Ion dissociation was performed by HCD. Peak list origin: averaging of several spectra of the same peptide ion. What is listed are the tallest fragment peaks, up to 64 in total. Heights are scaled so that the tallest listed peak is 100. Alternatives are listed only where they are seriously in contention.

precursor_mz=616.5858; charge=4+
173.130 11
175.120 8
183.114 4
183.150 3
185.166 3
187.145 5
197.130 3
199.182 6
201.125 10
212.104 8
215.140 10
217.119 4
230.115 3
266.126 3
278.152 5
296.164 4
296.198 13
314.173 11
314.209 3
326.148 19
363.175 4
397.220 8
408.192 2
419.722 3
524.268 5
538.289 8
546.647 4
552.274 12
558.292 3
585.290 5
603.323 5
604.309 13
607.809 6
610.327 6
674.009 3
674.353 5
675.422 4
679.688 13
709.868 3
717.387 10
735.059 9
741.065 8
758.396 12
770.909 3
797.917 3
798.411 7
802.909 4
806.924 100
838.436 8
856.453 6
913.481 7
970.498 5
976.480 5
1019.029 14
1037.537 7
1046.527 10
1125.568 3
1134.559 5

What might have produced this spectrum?
1) VTIIPNNVPPHRPQPEANSVQR (0.99)

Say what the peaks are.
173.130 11 a2
175.120 8 y1
183.114 4 b2-H2O
183.150 3 none
185.166 3 none
187.145 5 int. TI-CO
197.130 3 int. VP
199.182 6 none
201.125 10 b2
212.104 8 int. PN
215.140 10 int. TI
217.119 4 none
230.115 3 none
266.126 3 none
278.152 5 none
296.164 4 none
296.198 13 b3-H2O
314.173 11 none
314.209 3 b3
326.148 19 int. PNN
363.175 4 none
397.220 8 none
408.192 2 none
419.722 3 none
524.268 5 none
538.289 8 y14+++
546.647 4 none
552.274 12 none
558.292 3 none
585.290 5 none
603.323 5 y5
604.309 13 none
607.809 6 none
610.327 6 none
674.009 3 none
674.353 5 y6
675.422 4 none
679.688 13 y18+++
709.868 3 y12++
717.387 10 y19+++
735.059 9 none
741.065 8 none
758.396 12 y13++
770.909 3 none
797.917 3 y14-H2O++
798.411 7 y14-NH3++
802.909 4 none
806.924 100 y14++
838.436 8 none
856.453 6 y15++
913.481 7 y16++
970.498 5 y17++
976.480 5 none
1019.029 14 y18++
1037.537 7 none
1046.527 10 none
1125.568 3 y10
1134.559 5 none